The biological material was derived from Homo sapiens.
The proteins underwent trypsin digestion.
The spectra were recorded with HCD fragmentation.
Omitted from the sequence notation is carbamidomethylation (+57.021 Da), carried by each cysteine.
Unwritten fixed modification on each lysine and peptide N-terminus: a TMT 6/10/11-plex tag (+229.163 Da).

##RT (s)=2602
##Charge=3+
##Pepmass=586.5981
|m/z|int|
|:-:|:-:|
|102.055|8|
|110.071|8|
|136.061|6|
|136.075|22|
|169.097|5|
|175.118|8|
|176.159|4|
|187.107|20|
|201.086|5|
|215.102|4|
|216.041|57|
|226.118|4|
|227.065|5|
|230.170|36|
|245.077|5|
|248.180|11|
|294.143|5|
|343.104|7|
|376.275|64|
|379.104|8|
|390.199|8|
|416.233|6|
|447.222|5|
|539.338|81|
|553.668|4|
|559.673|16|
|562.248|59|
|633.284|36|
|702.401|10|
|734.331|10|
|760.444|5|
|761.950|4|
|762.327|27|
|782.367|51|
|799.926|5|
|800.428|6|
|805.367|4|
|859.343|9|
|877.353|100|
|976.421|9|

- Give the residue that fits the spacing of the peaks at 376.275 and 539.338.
  Observed 163.063, residue mass 163.063, matched to tyrosine (Y).

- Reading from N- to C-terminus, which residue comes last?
  That is lysine (K).

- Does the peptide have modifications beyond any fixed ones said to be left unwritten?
  Modified: yes (phosphorylation on Y8).

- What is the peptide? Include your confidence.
  CGDAEDVY(+79.97)YK, firm

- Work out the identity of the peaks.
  {"y1": 376.275, "y2": 539.338, "y3": 782.367, "b1": 390.199, "b2": 447.222, "b3": 562.248, "b4": 633.284, "b5": 762.327, "b6": 877.353, "b7": 976.421, "b6-H2O": 859.343, "a5": 734.331, "DV-CO internal": 187.107, "AE internal": 201.086, "DV internal": 215.102, "ED-H2O internal": 227.065, "ED internal": 245.077, "VY(+79.97) internal": 343.104, "imm. E": 102.055, "imm. Y": 136.075, "imm. Y(ph)": 216.041, "cleaved tag": 230.170}

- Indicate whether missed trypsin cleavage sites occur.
  None.